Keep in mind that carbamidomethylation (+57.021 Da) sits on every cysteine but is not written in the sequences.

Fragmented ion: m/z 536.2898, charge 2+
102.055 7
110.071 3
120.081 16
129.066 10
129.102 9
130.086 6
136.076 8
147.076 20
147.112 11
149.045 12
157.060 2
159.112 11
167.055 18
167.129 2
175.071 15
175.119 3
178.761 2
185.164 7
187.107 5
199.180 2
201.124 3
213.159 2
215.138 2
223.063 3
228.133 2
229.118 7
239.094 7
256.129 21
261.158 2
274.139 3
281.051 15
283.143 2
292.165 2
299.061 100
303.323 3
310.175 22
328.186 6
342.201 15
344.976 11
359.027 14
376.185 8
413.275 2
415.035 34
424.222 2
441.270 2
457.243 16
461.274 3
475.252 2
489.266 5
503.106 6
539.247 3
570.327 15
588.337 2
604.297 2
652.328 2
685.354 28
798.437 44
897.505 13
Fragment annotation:
ion	m/z
y1 +K	147.112
y2 +Y	310.175
y3 +F	457.243
y4 +L	570.327
y5 +D	685.354
y6 +L	798.437
y7 +V	897.505
b2 +SS	175.071
b3 +V	274.139
y1-H2O	129.102
y1-NH3	130.086
y2-H2O	292.165
b2-H2O	157.060
b3-H2O	256.129
a2	147.076
int. VLD	328.186
int. LDL	342.201
int. DLF	376.185
int. LFY	424.222
int. VLDL	441.270
int. LDLF	489.266
int. DLFY	539.247
F immonium	120.081
Y immonium	136.076
Candidate: SSVLDLFYK
Confidence: very high
Calculated monoisotopic mass: 1070.5648 Da; Precursor mass error: +0.2 ppm; Bonds covered: 7 of 8; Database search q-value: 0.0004; Order taken from the database: none

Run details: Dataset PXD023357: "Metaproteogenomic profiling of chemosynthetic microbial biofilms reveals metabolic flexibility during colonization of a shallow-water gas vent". Sample conditions: organism: microbial mat metagenome (Epsilon- and Gammaproteobacteria); material: filamentous microbial biofilm; setting: shallow-water marine gas vent, about 3 m depth; extract: total protein, Laemmli buffer and urea, in-gel trypsin digest; method: label-free nanoLC-MS/MS, C18, Q Exactive HF, data-dependent acquisition. Digested with trypsin.